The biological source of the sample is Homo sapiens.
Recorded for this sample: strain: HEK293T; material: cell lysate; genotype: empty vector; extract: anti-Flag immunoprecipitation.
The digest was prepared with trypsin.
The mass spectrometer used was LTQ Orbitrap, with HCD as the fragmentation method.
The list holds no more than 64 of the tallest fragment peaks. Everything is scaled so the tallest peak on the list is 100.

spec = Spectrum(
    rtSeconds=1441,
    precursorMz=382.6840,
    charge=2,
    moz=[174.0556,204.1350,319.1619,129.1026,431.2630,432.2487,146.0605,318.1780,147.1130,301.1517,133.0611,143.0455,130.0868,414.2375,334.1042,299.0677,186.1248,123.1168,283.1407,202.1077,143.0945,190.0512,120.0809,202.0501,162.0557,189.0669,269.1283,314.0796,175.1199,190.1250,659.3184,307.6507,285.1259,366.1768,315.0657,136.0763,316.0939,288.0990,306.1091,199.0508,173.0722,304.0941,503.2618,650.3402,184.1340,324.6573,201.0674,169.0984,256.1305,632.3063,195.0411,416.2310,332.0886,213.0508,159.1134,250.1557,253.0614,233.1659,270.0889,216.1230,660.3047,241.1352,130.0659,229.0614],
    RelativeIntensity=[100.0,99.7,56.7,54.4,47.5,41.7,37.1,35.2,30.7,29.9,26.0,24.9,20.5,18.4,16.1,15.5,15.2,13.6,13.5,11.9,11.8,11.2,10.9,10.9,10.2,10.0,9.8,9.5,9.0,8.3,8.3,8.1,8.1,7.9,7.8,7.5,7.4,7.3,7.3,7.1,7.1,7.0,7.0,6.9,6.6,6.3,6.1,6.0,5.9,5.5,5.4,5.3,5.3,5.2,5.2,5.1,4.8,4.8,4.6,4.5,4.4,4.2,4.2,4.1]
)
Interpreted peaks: y1 147.1130 | y3 318.1780 | y4 431.2630 | b1 190.0512 | b3 334.1042 | y1-H2O 129.1026 | y1-NH3 130.0868 | y3-NH3 301.1517 | y4-NH3 414.2375 | b3-H2O 316.0939 | a1 162.0557 | a3 306.1091
Leading candidate: [Acetyl]-M[Oxidation]SGIGNK
Estimated confidence: 60%
Lower-ranked matches: -